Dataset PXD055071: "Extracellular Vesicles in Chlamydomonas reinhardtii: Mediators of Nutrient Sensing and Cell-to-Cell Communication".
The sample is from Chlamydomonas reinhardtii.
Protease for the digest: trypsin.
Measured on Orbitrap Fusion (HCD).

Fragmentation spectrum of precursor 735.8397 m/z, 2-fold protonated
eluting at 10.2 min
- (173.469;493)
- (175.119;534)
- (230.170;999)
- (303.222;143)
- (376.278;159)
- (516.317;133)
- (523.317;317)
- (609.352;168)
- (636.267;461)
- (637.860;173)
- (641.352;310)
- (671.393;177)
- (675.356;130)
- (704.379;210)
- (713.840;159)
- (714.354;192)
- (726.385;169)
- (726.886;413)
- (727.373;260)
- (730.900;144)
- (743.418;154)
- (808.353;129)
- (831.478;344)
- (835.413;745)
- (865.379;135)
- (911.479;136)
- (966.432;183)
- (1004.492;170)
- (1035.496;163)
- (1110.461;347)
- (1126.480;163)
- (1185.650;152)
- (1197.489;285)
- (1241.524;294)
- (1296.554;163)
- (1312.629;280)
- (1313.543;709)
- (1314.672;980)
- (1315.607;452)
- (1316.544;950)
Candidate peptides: {"[+229.1629]-MC[+57.0215]DATGTC[+57.0215]AVR": "99%"}
Matched intensity: 31%; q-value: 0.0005; Protein match: Peptidase M11 gametolysin domain-containing protein (CHLRE_06g278165v5, A0A2K3DP12); Organism: Chlamydomonas reinhardtii; Order not fixed by the main ion series: C2-D3, A4-T5, C8-A9
Fragment annotation: y1 (175.119) | intact tag (230.170) | b3 (636.267) | b5 (808.353) | y8 (835.413) | b6 (865.379) | b7 (966.432) | y10 (1110.461) | b9 (1197.489) | b10 (1296.554)